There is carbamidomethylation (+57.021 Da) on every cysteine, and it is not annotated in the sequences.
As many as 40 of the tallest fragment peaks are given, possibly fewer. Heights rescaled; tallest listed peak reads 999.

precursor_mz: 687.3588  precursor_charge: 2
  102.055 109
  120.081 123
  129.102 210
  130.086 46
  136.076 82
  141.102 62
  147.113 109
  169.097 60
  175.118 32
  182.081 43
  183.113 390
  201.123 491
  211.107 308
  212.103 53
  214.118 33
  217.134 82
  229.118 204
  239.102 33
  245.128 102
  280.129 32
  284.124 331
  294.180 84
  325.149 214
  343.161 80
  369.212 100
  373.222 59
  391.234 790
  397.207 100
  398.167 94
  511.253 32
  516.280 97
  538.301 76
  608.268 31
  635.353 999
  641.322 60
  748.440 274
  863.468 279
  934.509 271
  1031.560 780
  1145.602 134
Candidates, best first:
* EVNPADIPFPFK [99%]
Formula: C66H96N14O18; Error: +0.3 ppm; Intensity explained: 90%; Bond coverage: 10 of 11; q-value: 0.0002; Species: Sordaria macrospora
Assigned peaks: a(1) at 102.055, imm(F) at 120.081, y(1)-H2O at 129.102, y(1)-NH3 at 130.086, int(PA-CO) at 141.102, y(1) at 147.113, int(PA) at 169.097, a(2) at 201.123, b(2)-H2O at 211.107, int(NP) at 212.103, int(VN) at 214.118, int(PF-CO) at 217.134, b(2) at 229.118, int(PF) at 245.128, int(PAD) at 284.124, y(2) at 294.180, b(3)-H2O at 325.149, b(3) at 343.161, y(3)-H2O at 373.222, y(3) at 391.234, int(PADI) at 397.207, int(NPAD) at 398.167, b(5) at 511.253, y(9)²⁺ at 516.280, y(4) at 538.301, b(6)-H2O at 608.268, y(5) at 635.353, y(6) at 748.440, y(7) at 863.468, y(8) at 934.509, y(9) at 1031.560, y(10) at 1145.602

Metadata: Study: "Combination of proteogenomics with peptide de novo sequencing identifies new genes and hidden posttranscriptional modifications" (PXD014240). Sample organism: Sordaria macrospora. Proteins were proteolysed with trypsin.